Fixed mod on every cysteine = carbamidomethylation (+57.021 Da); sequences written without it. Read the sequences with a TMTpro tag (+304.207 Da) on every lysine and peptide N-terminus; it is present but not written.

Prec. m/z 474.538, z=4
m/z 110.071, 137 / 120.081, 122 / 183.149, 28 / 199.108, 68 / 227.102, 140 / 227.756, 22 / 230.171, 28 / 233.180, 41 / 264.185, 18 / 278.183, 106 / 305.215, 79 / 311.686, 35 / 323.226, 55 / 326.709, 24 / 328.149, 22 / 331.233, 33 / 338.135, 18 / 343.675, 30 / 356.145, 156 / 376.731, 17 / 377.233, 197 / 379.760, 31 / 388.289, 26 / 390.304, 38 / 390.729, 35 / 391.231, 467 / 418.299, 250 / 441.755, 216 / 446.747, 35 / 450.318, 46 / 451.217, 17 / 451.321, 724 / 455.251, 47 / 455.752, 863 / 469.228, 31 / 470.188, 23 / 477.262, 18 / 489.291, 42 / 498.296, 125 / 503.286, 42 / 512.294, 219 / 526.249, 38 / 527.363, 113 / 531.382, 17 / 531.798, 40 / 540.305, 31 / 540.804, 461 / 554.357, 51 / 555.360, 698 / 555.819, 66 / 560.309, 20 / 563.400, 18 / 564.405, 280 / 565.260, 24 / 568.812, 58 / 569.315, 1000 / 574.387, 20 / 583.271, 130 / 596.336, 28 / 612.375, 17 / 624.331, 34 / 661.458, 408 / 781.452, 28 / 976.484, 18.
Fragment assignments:
m/z 451.32: y1+
m/z 564.41: y2+
m/z 661.46: y3+
m/z 331.23: y3++
m/z 379.76: y4++
m/z 311.69: y9++++
m/z 418.30: b1+
m/z 555.36: b2+
m/z 278.18: b2++
m/z 326.71: b3++
m/z 781.45: b4+
m/z 391.23: b4++
m/z 455.75: b5++
m/z 512.29: b6++
m/z 540.80: b7++
m/z 569.32: b8++
m/z 446.75: b5-H2O++
m/z 503.29: b6-H2O++
m/z 531.80: b7-H2O++
m/z 560.31: b8-H2O++
m/z 390.30: a1+
m/z 527.36: a2+
m/z 199.11: internal-PE-CO
m/z 227.10: internal-PE
m/z 338.14: internal-PEE-H2O
m/z 356.15: internal-PEE
m/z 469.23: internal-PEEL
m/z 526.25: internal-PEELG
m/z 583.27: internal-PEELGG
m/z 110.07: immonium H
m/z 305.22: intact tag
Putative IDs:
* LHPEELGGPPLK, probability 99%
Monoisotopic mass: 1894.1173 Da; Matched intensity: 81%; Protein: NGFI-A-binding protein 2 (NAB2, Q15742)

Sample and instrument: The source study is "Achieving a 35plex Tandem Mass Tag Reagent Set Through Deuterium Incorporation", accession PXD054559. The sample analysed here came from Homo sapiens. The proteins had been digested by trypsin. Ion dissociation was performed by HCD.